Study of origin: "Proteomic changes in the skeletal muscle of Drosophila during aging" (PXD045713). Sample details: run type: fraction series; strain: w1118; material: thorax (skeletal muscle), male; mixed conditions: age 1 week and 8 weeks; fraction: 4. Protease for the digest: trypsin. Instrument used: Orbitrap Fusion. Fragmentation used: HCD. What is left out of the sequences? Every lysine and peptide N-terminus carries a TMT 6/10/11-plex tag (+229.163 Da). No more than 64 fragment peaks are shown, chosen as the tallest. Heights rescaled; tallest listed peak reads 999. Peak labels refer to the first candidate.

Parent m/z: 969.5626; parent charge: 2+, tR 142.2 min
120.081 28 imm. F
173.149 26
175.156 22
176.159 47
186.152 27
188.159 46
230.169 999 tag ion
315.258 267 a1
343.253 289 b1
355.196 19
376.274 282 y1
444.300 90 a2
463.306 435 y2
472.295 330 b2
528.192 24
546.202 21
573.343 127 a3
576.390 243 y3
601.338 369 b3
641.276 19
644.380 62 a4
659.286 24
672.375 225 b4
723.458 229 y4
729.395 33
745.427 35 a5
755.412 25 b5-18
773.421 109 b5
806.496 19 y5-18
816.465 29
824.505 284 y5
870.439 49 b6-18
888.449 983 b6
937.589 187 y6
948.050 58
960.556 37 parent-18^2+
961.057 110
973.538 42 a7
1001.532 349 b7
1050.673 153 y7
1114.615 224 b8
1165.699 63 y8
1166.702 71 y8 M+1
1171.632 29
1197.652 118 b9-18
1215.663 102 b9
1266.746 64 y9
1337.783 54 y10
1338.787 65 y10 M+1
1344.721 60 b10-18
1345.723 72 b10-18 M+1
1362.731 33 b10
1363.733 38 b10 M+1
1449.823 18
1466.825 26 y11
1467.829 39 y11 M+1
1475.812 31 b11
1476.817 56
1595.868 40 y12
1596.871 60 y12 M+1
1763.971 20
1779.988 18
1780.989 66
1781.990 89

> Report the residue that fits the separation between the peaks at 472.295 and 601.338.
It works out to 129.043, which fits glutamate (E) (residue mass 129.043).

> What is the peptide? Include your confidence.
IEEATDILTFLSK (confidence 0.99)

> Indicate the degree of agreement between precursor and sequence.
From the calculated m/z, 969.5636, an error of -1.1 ppm follows.